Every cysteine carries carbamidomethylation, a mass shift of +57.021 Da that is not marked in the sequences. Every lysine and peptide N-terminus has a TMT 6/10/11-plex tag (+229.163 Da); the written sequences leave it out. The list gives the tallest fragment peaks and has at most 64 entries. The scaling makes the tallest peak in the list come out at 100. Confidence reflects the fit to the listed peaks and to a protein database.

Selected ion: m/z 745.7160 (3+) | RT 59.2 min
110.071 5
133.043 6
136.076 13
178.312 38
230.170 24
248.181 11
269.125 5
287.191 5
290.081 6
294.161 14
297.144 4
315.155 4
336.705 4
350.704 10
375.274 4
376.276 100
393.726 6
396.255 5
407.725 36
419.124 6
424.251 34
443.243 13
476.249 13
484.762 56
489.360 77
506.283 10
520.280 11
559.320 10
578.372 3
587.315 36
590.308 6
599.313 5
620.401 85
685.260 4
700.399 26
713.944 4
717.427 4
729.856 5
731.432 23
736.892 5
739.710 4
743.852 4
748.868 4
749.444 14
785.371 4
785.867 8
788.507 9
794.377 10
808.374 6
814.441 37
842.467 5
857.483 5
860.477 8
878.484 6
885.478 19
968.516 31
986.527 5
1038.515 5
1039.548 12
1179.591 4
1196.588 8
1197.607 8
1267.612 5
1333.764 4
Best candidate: GHYLNAT[-18.0106]AGTCEEMIK
ID confidence: 45%
Lower-ranked matches: GHYLNAT[-18.0106]AGTCEEMLK [45%]
I/L variants: identical fragment masses.
Peak annotations (first sequence): y1 (376.276) | y3 (620.401) | y2 (489.360) | b7²⁺ (484.762) | b5 (814.441) | b3 (587.315) | b5²⁺ (407.725) | b2 (424.251) | b7 (968.516) | b4 (700.399) | whole tag (230.170) | y4-H2O (731.432) | b6 (885.478) | y4 (749.444) | b3²⁺ (294.161) | b6²⁺ (443.243) | imm(Y) (136.076) | b7-NH3²⁺ (476.249) | b8 (1039.548) | b8²⁺ (520.280) | b4²⁺ (350.704) | a3 (559.320) | y8 (1196.588) | y5-H2O (860.477) | int CEE (419.124) | int CE (290.081) | y5 (878.484) | b10-H2O²⁺ (590.308) | b13²⁺ (808.374) | imm(C(cam)) (133.043) | b10²⁺ (599.313) | a6 (857.483) | y9 (1267.612) | int NAT[-18.0106] (269.125) | b1 (287.191) | y6 (1038.515) | a2 (396.255) | imm(H) (110.071) | b12²⁺ (743.852) | prec-H2O³⁺ (739.710)

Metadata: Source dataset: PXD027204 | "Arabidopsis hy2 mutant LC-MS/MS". Material from Arabidopsis thaliana was analysed. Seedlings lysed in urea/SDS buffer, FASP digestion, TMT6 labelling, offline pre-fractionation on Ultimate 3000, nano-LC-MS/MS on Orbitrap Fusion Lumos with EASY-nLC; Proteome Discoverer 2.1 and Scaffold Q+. Recorded for this sample: strain: Col-4; material: seedlings; genotype: wild type; medium: half-strength Murashige and Skoog, 1% sucrose, agar; fraction: 5. Peptides were produced with trypsin as the protease. The instrument was Orbitrap Fusion Lumos, and the fragmentation method was HCD.